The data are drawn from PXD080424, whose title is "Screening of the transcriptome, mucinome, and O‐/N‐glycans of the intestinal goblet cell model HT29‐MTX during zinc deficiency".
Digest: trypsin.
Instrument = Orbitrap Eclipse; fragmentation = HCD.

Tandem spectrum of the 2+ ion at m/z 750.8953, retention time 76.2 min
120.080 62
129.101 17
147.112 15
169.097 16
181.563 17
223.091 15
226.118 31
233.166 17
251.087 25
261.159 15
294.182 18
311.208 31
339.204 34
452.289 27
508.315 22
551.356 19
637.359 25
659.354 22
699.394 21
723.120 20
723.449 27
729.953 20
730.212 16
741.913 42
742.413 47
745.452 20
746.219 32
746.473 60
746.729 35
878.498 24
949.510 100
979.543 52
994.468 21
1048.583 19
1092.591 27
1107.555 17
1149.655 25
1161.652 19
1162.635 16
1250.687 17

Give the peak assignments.
- 147.112: y1
- 294.182: y2
- 508.315: y4
- 637.359: y5
- 878.498: y7
- 979.543: y8
- 1149.655: y10
- 1250.687: y11
- 251.087: b2
- 129.101: y1-H2O
- 223.091: a2
- 120.080: imm(F)

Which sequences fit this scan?
FCTGLTQIETLFK
Confidence: 0.99
Not ruled out: -

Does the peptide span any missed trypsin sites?
Count: 0.

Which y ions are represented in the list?
y1, y2, y4, y5, y7, y8, y10 and y11.

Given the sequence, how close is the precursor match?
A theoretical m/z of 750.8920 puts the error at +4.4 ppm.

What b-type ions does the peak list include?
b2.